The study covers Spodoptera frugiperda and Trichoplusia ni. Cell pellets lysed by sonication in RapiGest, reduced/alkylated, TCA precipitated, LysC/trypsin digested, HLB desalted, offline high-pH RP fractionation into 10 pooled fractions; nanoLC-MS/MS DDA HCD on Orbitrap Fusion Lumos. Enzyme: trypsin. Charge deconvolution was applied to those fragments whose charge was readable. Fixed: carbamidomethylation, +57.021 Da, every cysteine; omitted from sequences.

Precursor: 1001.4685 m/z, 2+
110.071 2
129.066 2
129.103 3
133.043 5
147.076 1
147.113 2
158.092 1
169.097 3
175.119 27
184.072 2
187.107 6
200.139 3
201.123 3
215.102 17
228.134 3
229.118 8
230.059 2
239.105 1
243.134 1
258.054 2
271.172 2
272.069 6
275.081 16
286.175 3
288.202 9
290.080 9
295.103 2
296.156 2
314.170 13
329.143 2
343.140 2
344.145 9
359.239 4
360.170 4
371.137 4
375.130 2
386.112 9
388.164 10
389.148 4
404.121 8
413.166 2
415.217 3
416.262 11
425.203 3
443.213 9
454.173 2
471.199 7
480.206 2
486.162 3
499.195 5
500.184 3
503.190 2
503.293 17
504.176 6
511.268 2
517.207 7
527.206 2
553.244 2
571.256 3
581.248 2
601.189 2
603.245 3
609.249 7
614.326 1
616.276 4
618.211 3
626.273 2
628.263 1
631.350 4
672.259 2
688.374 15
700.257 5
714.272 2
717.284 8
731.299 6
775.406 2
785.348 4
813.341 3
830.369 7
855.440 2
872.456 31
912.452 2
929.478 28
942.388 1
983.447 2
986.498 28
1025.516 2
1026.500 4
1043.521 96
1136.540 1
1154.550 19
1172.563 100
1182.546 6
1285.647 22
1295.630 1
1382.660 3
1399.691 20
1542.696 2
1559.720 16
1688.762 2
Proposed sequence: VDVECNIEGGGPSGQSGAIR, probability 99%
Modifications: only the fixed ones
Calculated monoisotopic mass: 2000.9222 Da
Mass error: +0.1 ppm
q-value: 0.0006
Peak identities: GA internal at 129.066 | imm. C(cam) at 133.043 | y1-NH3+ at 158.092 | y1+ at 175.119 | a2+ at 187.107 | NI-CO internal at 200.139 | VE-CO internal at 201.123 | b2+ at 215.102 | NI internal at 228.134 | VE internal at 229.118 | IE internal at 243.134 | EC-H2O internal at 272.069 | CN internal at 275.081 | a3+ at 286.175 | y2+ at 288.202 | EC internal at 290.080 | b3-H2O+ at 296.156 | b3+ at 314.170 | DVE internal at 344.145 | y3+ at 359.239 | VEC-H2O internal at 371.137 | ECN-H2O internal at 386.112 | CNI internal at 388.164 | VEC internal at 389.148 | ECN internal at 404.121 | a4+ at 415.217 | y4+ at 416.262 | b4-H2O+ at 425.203 | b4+ at 443.213 | VECN internal at 503.190 | y5+ at 503.293 | DVEC internal at 504.176 | ECNI internal at 517.207 | b5+ at 603.245 | y6-NH3+ at 614.326 | y6+ at 631.350 | y7+ at 688.374 | b6-NH3+ at 700.257 | b6+ at 717.284 | y8+ at 775.406 | b7-NH3+ at 813.341 | b7+ at 830.369 | y9+ at 872.456 | y10-NH3+ at 912.452 | y10+ at 929.478 | b8-NH3+ at 942.388 | y11+ at 986.498 | y12-H2O+ at 1025.516 | y12-NH3+ at 1026.500 | y12+ at 1043.521 | y13-H2O+ at 1154.550 | y13+ at 1172.563 | y14+ at 1285.647 | y15-NH3+ at 1382.660 | y15+ at 1399.691 | y16-NH3+ at 1542.696 | y16+ at 1559.720 | y17+ at 1688.762